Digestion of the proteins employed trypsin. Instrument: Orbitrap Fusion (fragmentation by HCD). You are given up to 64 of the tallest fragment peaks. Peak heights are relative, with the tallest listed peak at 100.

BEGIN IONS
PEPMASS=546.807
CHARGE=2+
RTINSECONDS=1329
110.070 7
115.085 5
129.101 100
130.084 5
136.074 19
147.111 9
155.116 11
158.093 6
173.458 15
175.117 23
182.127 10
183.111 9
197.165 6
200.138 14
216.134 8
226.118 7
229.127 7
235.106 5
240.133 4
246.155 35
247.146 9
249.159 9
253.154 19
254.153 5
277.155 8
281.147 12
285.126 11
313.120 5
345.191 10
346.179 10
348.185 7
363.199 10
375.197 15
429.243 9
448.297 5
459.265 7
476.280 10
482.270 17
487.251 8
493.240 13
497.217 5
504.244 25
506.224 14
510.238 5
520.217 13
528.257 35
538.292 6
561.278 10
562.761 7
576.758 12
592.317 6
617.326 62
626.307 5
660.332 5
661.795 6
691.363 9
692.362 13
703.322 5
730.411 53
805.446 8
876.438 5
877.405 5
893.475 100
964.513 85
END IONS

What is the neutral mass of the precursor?
Multiplying (m/z − 1.00728) by 2 gives a neutral mass of 1091.599 Da.

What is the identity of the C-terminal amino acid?
R, arginine.

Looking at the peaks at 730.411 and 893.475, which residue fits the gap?
The two peaks differ by 163.064; this matches tyrosine (Y), residue mass 163.063.

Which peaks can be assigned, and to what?
  175.117 y1
  246.155 y2
  375.197 y3
  504.244 y4
  617.326 y5
  730.411 y6
  893.475 y7
  964.513 y8
  200.138 b2
  363.199 b3
  476.280 b4
  158.093 y1-NH3
  229.127 y2-NH3
  876.438 y7-NH3
  182.127 b2-H2O
  183.111 b2-NH3
  345.191 b3-H2O
  346.179 b3-NH3
  459.265 b4-NH3
  538.292 precursor-NH3++
  235.106 int AY
  249.159 int YL-CO
  277.155 int YL
  136.074 Imm-Y

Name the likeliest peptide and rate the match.
  KAYLIEEAR: 0.99

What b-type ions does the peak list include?
b2, b3 and b4.

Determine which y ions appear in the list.
y1, y2, y3, y4, y5, y6, y7 and y8.